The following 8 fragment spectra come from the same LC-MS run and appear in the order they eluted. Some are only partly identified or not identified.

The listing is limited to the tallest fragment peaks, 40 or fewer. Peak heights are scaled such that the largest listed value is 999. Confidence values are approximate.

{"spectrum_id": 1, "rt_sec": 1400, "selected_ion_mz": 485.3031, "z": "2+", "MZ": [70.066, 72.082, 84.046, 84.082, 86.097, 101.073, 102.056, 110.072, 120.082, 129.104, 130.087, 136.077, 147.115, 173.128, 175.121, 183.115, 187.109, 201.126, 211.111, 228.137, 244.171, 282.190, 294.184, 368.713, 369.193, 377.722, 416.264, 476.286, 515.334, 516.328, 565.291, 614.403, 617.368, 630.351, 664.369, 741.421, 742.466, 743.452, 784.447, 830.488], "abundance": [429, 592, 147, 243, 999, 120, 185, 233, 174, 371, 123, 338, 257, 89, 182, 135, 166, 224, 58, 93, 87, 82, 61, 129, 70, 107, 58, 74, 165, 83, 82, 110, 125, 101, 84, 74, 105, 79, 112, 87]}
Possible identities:
* INQVVQLR 85%
PTMs: none | Monoisotopic mass: 968.5767 Da | Matched intensity: 37% | Protein: DNA-directed RNA polymerase II subunit RPB1 (POLR2A, P24928) | Measured neutral mass: 968.592 Da | Termini: one end was not made by the enzyme | Residues the ladder does not order: I1-N2, Q6-L7
Ions assigned: 175.121 -> y1; 416.264 -> y3; 515.334 -> y4; 614.403 -> y5; 742.466 -> y6; 228.137 -> b2; 211.111 -> b2-17; 72.082 -> V immonium; 84.046 -> Q-17 immonium; 86.097 -> L/I immonium; 101.073 -> Q immonium

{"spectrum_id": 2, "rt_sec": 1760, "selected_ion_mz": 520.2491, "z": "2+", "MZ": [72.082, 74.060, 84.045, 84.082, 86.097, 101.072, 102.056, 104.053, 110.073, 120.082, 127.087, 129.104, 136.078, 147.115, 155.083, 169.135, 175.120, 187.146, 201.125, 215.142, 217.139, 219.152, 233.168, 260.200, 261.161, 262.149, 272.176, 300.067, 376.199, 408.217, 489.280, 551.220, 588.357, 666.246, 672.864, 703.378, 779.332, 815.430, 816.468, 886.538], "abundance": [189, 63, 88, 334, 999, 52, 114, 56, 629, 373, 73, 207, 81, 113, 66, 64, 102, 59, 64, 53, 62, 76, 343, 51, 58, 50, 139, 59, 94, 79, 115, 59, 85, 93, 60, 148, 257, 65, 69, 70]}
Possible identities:
* FILDEC[Carbamidomethyl]DK 70%
Measured neutral mass: 1038.484 Da
Ions assigned: 147.115 -> y1; 551.220 -> y4; 666.246 -> y5; 779.332 -> y6; 261.161 -> b2; 489.280 -> b4; 129.104 -> y1-18; 233.168 -> a2; 84.045 -> E-18 immonium; 84.082 -> K-17 immonium; 86.097 -> L/I immonium; 102.056 -> E immonium; 120.082 -> F immonium

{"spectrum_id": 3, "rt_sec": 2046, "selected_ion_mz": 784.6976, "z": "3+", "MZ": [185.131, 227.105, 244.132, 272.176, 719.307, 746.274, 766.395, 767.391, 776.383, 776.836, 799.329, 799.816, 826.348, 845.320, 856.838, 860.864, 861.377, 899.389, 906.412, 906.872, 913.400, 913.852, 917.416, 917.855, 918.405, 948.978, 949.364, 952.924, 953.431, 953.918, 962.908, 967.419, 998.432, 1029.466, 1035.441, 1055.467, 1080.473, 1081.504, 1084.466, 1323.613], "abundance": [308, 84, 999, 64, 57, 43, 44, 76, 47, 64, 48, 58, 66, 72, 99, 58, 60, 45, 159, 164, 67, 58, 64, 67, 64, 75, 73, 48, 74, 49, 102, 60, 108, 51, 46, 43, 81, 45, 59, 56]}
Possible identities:
* AIVDC[Carbamidomethyl]GFEHPSEVQHEC[Carbamidomethyl]IPQ 80%
Measured neutral mass: 2351.071 Da
Ions assigned: 244.132 -> y2; 1323.613 -> y11; 1084.466 -> y18^2+; 185.131 -> b2; 1029.466 -> b9; 918.405 -> b16^2+; 998.432 -> b17^2+; 227.105 -> y2-17

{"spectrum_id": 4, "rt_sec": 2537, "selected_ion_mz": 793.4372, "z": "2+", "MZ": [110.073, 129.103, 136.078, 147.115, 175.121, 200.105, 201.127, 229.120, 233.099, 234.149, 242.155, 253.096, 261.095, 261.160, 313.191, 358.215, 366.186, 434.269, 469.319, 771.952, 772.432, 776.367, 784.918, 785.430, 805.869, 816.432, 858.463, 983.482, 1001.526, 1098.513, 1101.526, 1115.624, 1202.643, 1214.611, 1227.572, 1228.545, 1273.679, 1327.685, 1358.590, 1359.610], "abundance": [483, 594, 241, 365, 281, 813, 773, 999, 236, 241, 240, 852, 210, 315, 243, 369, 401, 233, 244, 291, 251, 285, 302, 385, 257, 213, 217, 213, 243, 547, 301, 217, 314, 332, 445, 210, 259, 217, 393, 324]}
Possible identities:
* AQIASSGLTVEVDAPK 80%
Measured neutral mass: 1584.860 Da
Ions assigned: 147.115 -> y1; 858.463 -> y8; 1202.643 -> y12; 1273.679 -> y13; 200.105 -> b2; 313.191 -> b3; 129.103 -> y1-18; 784.918 -> precursor-17^2+

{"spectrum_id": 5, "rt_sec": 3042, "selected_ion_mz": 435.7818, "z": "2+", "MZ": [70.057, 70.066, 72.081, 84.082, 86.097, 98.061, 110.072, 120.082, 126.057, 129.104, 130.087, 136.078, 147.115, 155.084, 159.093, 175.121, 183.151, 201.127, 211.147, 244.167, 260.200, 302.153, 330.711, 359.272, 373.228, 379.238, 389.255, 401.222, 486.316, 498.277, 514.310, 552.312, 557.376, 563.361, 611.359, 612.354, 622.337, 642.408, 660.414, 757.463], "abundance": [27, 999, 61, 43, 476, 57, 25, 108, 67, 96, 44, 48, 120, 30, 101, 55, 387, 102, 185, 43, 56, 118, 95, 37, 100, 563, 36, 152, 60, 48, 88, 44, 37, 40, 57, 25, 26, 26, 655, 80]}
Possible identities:
* LPPGFVLK 99%
PTMs: none | Monoisotopic mass: 869.5375 Da | Matched intensity: 84% | Protein: Zinc finger CCCH domain-containing protein 15 (ZC3H15, Q8WU90) | Measured neutral mass: 869.549 Da | Termini: one end was not made by the enzyme | Residues the ladder does not order: G4-F5
Ions assigned: 147.115 -> y1; 260.200 -> y2; 359.272 -> y3; 563.361 -> y5; 660.414 -> y6; 330.711 -> y6^2+; 757.463 -> y7; 379.238 -> y7^2+; 211.147 -> b2; 611.359 -> b6; 129.104 -> y1-18; 130.087 -> y1-17; 183.151 -> a2; 155.084 -> internal PG; 302.153 -> internal PGF; 401.222 -> internal PGFV; 498.277 -> internal PPGFV; 514.310 -> internal PGFVL; 70.066 -> P immonium; 72.081 -> V immonium; 84.082 -> K-17 immonium; 86.097 -> L/I immonium; 120.082 -> F immonium

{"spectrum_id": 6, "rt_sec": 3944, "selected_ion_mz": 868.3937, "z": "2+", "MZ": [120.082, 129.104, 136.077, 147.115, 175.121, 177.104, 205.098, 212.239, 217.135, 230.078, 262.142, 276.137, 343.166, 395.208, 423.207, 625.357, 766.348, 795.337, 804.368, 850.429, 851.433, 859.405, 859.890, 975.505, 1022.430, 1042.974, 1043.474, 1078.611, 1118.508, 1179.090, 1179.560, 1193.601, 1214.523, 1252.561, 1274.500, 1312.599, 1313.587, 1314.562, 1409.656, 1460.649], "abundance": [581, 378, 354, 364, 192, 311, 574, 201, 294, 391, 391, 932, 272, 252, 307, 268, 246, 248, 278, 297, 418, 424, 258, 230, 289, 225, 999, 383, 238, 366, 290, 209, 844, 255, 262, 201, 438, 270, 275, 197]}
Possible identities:
* GFAFVTFDDHDTVDK and a sodium ion in place of a proton (+21.982 Da), position not fixed by the fragments 90%
Protein: Heterogeneous nuclear ribonucleoprotein A3 (HNRNPA3, P51991) | Measured neutral mass: 1734.773 Da
Ions assigned: 147.115 -> y1; 262.142 -> y2; 1214.523 -> y10; 1313.587 -> y11; 1460.649 -> y12; 766.348 -> y13^2+; 205.098 -> b2; 276.137 -> b3; 423.207 -> b4; 1022.430 -> b9; 1274.500 -> b11; 795.337 -> b14^2+; 129.104 -> y1-18; 177.104 -> a2; 859.890 -> precursor-17^2+; 120.082 -> F immonium

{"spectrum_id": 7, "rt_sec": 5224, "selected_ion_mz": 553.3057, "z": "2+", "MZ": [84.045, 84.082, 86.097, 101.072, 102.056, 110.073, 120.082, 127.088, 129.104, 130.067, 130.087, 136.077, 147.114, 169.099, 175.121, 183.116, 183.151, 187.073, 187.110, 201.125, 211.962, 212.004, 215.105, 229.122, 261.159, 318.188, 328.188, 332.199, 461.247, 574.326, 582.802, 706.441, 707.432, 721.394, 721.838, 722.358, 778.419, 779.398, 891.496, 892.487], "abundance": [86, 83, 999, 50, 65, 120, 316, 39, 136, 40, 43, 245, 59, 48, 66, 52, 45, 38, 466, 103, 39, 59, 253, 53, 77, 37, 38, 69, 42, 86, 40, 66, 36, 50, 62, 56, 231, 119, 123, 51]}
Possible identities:
* DVLGFLEANK 99%
PTMs: none | Monoisotopic mass: 1104.5815 Da | Matched intensity: 69% | Protein: Adapter SH3BGRL (SH3BGRL, O75368) | Measured neutral mass: 1104.597 Da | Termini: one end was not made by the enzyme | Residues the ladder does not order: D1-V2
Ions assigned: 147.114 -> y1; 261.159 -> y2; 332.199 -> y3; 461.247 -> y4; 574.326 -> y5; 721.394 -> y6; 778.419 -> y7; 891.496 -> y8; 215.105 -> b2; 328.188 -> b3; 129.104 -> y1-18; 130.087 -> y1-17; 187.110 -> a2; 84.045 -> E-18 immonium; 84.082 -> K-17 immonium; 86.097 -> L/I immonium; 102.056 -> E immonium; 120.082 -> F immonium

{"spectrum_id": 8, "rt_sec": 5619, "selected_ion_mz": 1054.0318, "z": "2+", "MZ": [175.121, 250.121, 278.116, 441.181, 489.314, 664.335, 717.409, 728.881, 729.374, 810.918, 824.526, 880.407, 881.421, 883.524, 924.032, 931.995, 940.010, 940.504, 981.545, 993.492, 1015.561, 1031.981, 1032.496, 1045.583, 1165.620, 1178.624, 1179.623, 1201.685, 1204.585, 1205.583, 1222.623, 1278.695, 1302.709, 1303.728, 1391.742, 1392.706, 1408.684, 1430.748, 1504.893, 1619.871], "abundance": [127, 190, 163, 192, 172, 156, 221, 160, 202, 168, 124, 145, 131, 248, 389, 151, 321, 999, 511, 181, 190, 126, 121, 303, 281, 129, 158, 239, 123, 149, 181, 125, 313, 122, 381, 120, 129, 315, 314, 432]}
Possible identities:
* MAC[Carbamidomethyl]GGSIQTSVNALSADVLGR 60%
Measured neutral mass: 2106.049 Da
Ions assigned: 175.121 -> y1; 1015.561 -> y10; 1302.709 -> y13; 1430.748 -> y14

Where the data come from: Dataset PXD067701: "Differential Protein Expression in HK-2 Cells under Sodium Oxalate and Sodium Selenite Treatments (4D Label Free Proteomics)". The biological material was derived from Homo sapiens. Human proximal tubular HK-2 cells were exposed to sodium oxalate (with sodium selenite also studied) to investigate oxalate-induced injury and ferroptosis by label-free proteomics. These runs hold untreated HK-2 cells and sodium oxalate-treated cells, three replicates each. Enzyme used for proteolysis: trypsin. Tandem mass spectra were obtained on Q Exactive by means of HCD fragmentation.